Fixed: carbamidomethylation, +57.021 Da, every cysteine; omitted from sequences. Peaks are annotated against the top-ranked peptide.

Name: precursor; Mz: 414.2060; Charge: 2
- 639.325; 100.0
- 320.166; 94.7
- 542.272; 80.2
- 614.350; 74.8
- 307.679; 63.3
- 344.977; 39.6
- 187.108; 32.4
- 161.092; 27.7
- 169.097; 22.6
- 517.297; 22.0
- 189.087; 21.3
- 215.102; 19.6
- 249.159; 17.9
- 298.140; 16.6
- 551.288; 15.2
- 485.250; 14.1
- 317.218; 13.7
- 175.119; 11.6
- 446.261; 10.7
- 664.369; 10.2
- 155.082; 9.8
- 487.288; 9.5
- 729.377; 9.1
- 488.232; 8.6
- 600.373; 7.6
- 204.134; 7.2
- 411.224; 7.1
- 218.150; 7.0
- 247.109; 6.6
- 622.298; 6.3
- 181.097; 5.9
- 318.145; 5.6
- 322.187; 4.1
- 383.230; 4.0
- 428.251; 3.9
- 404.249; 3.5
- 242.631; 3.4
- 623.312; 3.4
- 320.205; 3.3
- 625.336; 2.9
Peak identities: 175.12 is y1 +R | 322.19 is y2 +F | 485.25 is y3 +Y | 542.27 is y4 +G | 639.33 is y5 +P | 320.17 is y5 2+ | 189.09 is b2 +ST | 622.30 is y5-NH3 | 161.09 is a2 | 155.08 is int. PG | 318.15 is int. PGY
Putative IDs:
- STPGYFR (confidence 99%)
Monoisotopic mass: 826.3974 Da | Share of listed intensity explained: 45% | Bond coverage: 5 of 6 | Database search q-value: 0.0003 | Protein match: Hydrogenase large subunit (mbhL2, O67092) | Residues: 142-148 | Taxon: Aquifex aeolicus | Order not shown by the fragments: S1-T2
Probably co-isolated: VDPAELGK (2+), giving 204.13 is y2 | 215.10 is b2 | 317.22 is y3 | 446.26 is y4 | 517.30 is y5 | 614.35 is y6 | 729.38 is y7

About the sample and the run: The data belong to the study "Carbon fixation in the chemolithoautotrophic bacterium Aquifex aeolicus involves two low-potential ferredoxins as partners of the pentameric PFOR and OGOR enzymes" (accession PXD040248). The sample originates from Aquifex aeolicus. Recorded for this sample: strain: VF5; material: cells; medium: SME mineral medium with H2/CO2 and thiosulfate; time: late exponential phase; extract: soluble fraction. enzyme=trypsin. Acquisition: HCD on Q Exactive.